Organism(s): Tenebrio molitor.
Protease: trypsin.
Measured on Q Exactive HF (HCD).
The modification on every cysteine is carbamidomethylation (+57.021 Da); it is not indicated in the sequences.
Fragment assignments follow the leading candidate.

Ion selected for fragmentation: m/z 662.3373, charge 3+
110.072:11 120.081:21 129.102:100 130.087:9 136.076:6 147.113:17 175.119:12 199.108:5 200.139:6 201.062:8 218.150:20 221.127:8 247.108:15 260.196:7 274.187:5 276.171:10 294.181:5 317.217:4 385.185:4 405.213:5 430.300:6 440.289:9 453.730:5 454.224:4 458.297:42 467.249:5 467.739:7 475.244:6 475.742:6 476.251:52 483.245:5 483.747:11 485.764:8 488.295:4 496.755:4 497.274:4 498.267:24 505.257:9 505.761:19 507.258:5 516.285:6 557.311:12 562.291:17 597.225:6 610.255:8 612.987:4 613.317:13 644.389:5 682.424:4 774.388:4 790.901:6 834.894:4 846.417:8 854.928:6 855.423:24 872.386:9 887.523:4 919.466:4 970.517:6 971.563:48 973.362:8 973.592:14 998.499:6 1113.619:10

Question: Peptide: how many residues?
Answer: The peptide is 17 residues long.

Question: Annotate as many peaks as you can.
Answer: 110.072 imm. H, 120.081 imm. F, 129.102 y(1)-H2O, 130.087 y(1)-NH3, 147.113 y(1), 200.139 y(2)-H2O, 218.150 y(2), 276.171 b(2), 317.217 y(3), 405.213 b(3), 430.300 y(4), 557.311 y(10)++, 613.317 y(16)+++, 790.901 y(14)++, 834.894 b(14)++, 846.417 y(15)-H2O++, 855.423 y(15)++, 872.386 b(7), 887.523 y(8), 919.466 y(16)++, 1113.619 y(10)

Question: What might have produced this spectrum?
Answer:
- FKENSEHPEKVDDLVAK (confidence 99%)